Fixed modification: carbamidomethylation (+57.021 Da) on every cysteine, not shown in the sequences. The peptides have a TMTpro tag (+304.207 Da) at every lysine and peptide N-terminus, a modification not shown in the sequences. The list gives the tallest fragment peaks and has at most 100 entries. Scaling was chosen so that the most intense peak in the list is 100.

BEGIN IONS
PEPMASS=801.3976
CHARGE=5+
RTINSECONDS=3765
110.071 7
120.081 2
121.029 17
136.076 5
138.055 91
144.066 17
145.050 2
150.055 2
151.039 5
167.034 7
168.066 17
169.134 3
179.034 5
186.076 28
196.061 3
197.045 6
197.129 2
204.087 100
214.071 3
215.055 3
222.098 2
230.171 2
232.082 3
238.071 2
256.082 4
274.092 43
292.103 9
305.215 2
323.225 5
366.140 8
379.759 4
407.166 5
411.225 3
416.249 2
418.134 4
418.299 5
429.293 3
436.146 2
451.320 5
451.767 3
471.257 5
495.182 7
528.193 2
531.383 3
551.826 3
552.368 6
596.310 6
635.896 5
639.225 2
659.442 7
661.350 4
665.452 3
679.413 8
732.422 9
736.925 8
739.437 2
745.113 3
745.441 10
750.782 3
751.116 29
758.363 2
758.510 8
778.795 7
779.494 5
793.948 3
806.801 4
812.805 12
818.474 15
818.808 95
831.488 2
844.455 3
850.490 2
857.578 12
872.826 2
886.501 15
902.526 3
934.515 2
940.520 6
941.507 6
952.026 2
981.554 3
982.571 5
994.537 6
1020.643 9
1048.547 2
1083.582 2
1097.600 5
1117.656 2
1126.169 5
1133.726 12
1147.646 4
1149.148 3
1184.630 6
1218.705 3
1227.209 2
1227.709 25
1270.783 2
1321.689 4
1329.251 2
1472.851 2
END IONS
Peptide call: LLQVVYLHSNN[+1751.6242]ITK isolated at M+1
Chance of being right: 0.90
Modifications: an N-glycan of composition HexNAc4Hex4NeuAc1 on N11 | Molecular formula: C158[13C]14H283N27[15N]4O75 | Calculated mass: 4000.9635 Da | Backbone bonds with an ion: 13 of 13 | Protein match: Biglycan (BGN, P21810) | Taxon: Homo sapiens | Measured neutral mass: 4001.952 Da (M+1 peak)
Peak labels: imm H 110.07 | imm Y 136.08 | HexNAc fragment 138.06 | HexNAc fragment 144.07 | HexNAc-2H2O 168.07 | HexNAc-H2O 186.08 | HexNAc 204.09 | NeuAc-H2O 274.09 | NeuAc 292.10 | whole tag 305.22 | HexHexNAc 366.14 | b1 418.30 | y1 451.32 | Hex2HexNAc 528.19 | b2 531.38 | y2 552.37 | b8²⁺ 635.90 | b3 659.44 | y3 665.45 | b9²⁺ 679.41 | Y0³⁺ 750.78 | Y0³⁺+i 751.12 | b4 758.51 | y4 779.49 | Y1³⁺ 818.47 | Y1³⁺+i 818.81 | b5 857.58 | b6 1020.64 | b7 1133.73 | Y1²⁺ 1227.21 | Y1²⁺+i 1227.71 | b8 1270.78

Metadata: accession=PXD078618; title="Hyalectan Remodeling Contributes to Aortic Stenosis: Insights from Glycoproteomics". The sample comes from Homo sapiens. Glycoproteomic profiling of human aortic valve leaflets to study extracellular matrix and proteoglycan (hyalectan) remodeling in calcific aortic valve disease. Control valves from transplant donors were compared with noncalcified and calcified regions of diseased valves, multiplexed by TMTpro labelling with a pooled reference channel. Experimental condition: material: aortic valve leaflet; extract: guanidine HCl extract, glycopeptide enriched (HILIC-Z); multiplexed groups: control valve, noncalcified and calcified regions of diseased valve, pooled reference. enzyme=trypsin. Tandem mass spectra were obtained on Orbitrap Ascend by means of HCD fragmentation.